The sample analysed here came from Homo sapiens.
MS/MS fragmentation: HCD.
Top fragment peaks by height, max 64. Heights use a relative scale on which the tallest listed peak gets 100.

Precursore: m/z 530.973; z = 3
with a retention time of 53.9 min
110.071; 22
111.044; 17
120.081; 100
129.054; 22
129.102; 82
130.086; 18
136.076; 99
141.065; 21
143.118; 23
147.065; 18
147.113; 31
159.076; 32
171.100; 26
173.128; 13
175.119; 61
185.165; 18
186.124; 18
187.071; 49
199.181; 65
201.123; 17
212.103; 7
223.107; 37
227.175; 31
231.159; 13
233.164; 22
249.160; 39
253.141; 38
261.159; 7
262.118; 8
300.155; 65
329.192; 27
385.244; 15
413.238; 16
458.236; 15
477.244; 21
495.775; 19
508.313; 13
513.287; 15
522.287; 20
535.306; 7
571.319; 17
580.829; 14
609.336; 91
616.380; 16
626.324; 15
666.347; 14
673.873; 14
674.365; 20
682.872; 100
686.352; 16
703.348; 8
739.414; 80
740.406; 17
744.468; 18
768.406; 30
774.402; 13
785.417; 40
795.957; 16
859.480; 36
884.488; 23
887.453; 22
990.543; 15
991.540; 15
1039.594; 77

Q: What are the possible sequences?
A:
1. IIFGGLMDKKQNVK: 99%

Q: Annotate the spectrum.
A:
  120.081 immonium F
  682.872 y12²⁺
  609.336 y11²⁺
  129.102 y1-H2O
  739.414 y13²⁺
  199.181 a2
  147.113 y1
  227.175 b2
  674.365 y12-NH3²⁺
  495.775 y8²⁺
  130.086 y1-NH3
  744.468 y6
  795.957 prec²⁺
  616.380 y5
  991.540 y8 13C
  990.543 y8
  673.873 y12-H2O²⁺
  580.829 y10²⁺
  262.118 internal FGG

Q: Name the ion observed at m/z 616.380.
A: m/z 616.380 is labelled y5, which refers to the last 5 residues (KQNVK), charge 1+.

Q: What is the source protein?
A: F-box only protein 42 (FBXO42, Q6P3S6), residues 689 to 702.

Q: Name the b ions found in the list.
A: b2.

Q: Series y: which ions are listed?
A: y1, y5, y6, y8, y10, y11, y12 and y13.